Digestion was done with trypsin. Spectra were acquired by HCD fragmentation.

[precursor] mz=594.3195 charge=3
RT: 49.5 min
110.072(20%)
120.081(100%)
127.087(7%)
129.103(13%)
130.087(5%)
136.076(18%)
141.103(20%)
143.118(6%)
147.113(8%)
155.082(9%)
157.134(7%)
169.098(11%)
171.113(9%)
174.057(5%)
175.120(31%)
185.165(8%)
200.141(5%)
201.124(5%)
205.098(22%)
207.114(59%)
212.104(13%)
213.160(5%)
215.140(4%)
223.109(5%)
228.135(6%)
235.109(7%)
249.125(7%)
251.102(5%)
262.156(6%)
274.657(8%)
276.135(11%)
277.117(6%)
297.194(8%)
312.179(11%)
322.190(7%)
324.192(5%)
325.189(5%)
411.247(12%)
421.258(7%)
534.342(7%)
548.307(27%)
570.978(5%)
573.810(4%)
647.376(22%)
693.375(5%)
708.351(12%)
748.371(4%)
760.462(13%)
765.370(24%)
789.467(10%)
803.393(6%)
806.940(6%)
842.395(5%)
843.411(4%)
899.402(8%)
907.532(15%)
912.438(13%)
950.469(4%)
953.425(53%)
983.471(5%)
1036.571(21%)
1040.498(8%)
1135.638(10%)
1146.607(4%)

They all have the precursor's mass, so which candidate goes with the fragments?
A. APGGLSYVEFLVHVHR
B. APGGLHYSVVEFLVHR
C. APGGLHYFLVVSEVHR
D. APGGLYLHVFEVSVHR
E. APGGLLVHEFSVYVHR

APGGLSYVEFLVHVHR, candidate A. Matches (b and y ions) = 14 for A, 6 for B, 7 for C, 6 for D and 6 for E.

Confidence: 0.99
Fragment ions: 110.072 [imm H] | 120.081 [imm F] | 127.087 [int PG-CO] | 136.076 [imm Y] | 141.103 [a(2)] | 143.118 [int GL-CO] | 155.082 [int PG] | 169.098 [b(2)] | 171.113 [int GL] | 175.120 [y(1)] | 185.165 [int LV-CO] | 201.124 [int LS] | 212.104 [int PGG] | 213.160 [int LV] | 223.109 [int SY-CO] | 228.135 [int GGL] | 251.102 [int SY] | 274.657 [y(4)++] | 312.179 [y(2)] | 324.192 [y(5)++] | 325.189 [int PGGL] | 411.247 [y(3)] | 548.307 [y(4)] | 647.376 [y(5)] | 693.375 [y(11)++] | 760.462 [y(6)] | 806.940 [y(14)++] | 907.532 [y(7)] | 1036.571 [y(8)] | 1135.638 [y(9)]